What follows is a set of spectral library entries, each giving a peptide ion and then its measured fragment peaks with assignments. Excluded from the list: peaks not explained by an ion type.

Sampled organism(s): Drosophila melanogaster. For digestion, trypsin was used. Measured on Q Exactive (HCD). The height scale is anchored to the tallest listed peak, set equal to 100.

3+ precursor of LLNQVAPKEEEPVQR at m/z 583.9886
101.071	18	Imm-Q
102.055	10	Imm-E
175.119	19	y1
199.180	100	a2
200.140	11	LN-CO internal
226.155	22	PK internal
227.176	37	b2
228.134	13	LN internal
243.109	55	NQ internal
250.153	7	y4²⁺
258.145	7	KE internal
303.177	7	y2
342.177	26	NQV internal
356.193	10	LNQ internal
482.274	6	y4-NH3
499.301	46	y4
507.764	15	y8²⁺
547.288	7	y9-H2O²⁺
556.291	53	y9²⁺
591.809	26	y10²⁺
613.283	9	PKEEE internal
628.341	14	y5
641.344	8	y11²⁺
696.860	9	y12-NH3²⁺
753.880	8	y13-NH3²⁺
757.383	20	y6
762.396	20	y13²⁺
818.937	6	y14²⁺
886.425	30	y7
1014.521	9	y8
1111.574	57	y9
1182.610	23	y10
1281.686	6	y11
Chance of being right: 99%

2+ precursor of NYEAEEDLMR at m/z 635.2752
102.055	21	Imm-E
136.076	86	Imm-Y
158.092	7	y1-NH3
175.119	56	y1
250.119	100	a2
261.087	15	b2-NH3
265.119	12	YE-CO internal
278.113	27	b2
293.112	7	YE internal
390.129	8	b3-NH3
407.156	17	b3
419.243	34	y3
534.270	18	y4
663.312	27	y5
792.357	26	y6
863.393	70	y7
974.424	14	y8-H2O
992.434	65	y8
Chance of being right: 99%